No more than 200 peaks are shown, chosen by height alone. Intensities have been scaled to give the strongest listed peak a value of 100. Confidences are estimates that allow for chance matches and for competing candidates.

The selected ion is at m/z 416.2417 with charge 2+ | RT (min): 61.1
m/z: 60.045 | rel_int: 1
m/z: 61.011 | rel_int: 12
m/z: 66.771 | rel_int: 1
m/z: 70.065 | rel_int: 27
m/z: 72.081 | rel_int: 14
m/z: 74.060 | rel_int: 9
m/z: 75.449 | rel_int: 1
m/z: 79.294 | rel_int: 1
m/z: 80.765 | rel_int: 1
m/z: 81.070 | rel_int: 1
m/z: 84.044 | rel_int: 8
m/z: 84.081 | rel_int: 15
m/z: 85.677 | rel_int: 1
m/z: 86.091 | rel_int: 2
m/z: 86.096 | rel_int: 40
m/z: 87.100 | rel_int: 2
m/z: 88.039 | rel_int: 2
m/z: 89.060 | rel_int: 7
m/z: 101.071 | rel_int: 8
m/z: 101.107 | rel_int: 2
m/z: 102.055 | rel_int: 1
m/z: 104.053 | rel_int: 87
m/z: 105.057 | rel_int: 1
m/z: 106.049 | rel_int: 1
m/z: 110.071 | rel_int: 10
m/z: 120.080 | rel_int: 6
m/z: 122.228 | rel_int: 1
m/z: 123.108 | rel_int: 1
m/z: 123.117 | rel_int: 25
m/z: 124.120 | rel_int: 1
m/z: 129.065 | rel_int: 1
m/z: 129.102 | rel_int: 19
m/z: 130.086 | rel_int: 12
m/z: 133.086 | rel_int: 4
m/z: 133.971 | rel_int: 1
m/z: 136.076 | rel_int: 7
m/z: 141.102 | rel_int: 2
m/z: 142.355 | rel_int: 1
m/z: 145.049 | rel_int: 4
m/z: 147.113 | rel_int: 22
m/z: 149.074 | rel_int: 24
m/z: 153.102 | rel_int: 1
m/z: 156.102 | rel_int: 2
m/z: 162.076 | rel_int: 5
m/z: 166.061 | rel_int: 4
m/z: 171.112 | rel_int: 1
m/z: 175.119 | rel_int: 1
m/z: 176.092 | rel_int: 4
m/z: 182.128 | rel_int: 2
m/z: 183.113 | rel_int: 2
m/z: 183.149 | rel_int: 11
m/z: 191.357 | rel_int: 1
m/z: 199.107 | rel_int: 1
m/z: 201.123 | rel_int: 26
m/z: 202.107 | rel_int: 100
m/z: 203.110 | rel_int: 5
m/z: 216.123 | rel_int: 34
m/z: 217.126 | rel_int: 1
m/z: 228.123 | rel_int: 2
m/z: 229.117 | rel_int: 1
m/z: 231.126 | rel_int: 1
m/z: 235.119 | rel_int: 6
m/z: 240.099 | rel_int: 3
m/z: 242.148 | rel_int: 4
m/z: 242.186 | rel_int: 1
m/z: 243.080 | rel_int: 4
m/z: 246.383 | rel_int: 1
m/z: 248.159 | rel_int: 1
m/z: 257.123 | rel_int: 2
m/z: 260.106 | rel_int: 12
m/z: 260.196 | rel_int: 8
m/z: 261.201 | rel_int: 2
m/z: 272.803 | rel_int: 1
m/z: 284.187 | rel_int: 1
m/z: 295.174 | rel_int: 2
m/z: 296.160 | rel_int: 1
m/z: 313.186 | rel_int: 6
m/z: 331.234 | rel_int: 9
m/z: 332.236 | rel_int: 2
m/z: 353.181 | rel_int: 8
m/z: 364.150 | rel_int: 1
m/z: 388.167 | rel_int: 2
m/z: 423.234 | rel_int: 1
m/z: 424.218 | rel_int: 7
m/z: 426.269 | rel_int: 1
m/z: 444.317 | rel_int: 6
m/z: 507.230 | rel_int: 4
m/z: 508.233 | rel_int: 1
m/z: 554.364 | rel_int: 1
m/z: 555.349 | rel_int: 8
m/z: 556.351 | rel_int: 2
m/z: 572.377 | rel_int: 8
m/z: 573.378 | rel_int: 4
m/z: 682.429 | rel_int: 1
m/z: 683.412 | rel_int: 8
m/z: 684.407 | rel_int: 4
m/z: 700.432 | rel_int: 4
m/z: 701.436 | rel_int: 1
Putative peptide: MQQLALK
Match confidence: 0.99
Other possibilities: none close
Formula: C36H66N10O10S
Error: +0.5 ppm
Explained intensity: 42%
Source protein: 4-hydroxy-tetrahydrodipicolinate reductase (dapB, P94844)
Location: 103-109
Species: Helicobacter pylori
Neutral mass: 830.469 Da
Fragment matches: 84.044: Q-NH3 immonium | 84.081: K-NH3 immonium | 86.096: L/I immonium | 87.100: L/I immonium iso1 | 101.071: Q immonium | 101.107: K immonium | 104.053: M immonium | 105.057: M immonium iso1 | 129.102: y1-H2O | 130.086: y1-NH3 | 147.113: y1 | 242.186: y2-H2O | 243.080: b2-NH3 | 260.106: b2 | 260.196: y2 | 261.201: y2 iso1 | 313.186: int QLA | 331.234: y3 | 332.236: y3 iso1 | 388.167: b3 | 426.269: int QLAL | 444.317: y4 | 555.349: y5-NH3 | 556.351: y5-NH3 iso1 | 572.377: y5 | 573.378: y5 iso1 | 683.412: y6-NH3 | 700.432: y6 | 701.436: y6 iso1

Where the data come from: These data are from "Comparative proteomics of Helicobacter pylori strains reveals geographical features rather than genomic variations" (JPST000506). Sample conditions: organism: Helicobacter pylori. The proteins had been digested by trypsin.